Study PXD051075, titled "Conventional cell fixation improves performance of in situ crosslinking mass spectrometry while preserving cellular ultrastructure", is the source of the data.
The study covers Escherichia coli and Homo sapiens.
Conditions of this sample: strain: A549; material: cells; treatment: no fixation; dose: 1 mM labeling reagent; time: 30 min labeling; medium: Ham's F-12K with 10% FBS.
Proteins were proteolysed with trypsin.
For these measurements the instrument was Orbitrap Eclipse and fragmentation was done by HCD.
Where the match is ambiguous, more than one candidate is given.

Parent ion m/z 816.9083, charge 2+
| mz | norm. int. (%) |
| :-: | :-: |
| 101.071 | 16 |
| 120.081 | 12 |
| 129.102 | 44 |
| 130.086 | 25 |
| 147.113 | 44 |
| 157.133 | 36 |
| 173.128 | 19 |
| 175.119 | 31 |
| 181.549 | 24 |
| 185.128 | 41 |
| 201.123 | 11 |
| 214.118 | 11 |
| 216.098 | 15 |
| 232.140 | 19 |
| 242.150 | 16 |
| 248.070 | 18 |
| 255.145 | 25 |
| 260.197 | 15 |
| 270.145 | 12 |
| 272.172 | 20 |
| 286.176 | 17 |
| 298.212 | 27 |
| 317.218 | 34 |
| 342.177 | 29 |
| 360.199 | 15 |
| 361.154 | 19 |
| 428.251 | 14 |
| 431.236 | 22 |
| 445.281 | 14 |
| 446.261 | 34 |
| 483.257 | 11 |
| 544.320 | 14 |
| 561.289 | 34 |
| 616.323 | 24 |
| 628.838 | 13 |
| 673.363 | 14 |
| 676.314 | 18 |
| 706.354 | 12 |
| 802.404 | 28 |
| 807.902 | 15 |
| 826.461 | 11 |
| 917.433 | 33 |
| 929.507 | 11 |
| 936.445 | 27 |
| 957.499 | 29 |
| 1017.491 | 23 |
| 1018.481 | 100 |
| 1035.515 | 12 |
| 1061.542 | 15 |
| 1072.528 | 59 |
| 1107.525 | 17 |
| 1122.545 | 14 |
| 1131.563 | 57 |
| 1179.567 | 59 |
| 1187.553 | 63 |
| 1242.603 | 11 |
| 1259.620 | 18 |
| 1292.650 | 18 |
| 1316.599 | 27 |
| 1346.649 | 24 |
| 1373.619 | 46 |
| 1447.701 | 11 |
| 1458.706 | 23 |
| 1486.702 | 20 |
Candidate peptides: {"SC[+57.0215]LVRPLMN[+0.9840]DEGLK": "almost certain, 99%"}
Monoisotopic mass: 1631.8011 Da
Backbone bonds with an ion: 10 of 13
Organism: Homo sapiens
Measured neutral mass: 1631.802 Da
Peak labels:
1187.553: b10
1072.528: b9
1373.619: b12
129.102: y1-H2O
147.113: y1
446.261: y4
561.289: y5
317.218: y3
957.499: b8
1316.599: b11
130.086: y1-NH3
616.323: b5
1017.491: y9
1458.706: a13
1486.702: b13
361.154: b3
676.314: y6
248.070: b2
807.902: prec-H2O++
260.197: y2
428.251: y4-H2O
826.461: b7
929.507: a8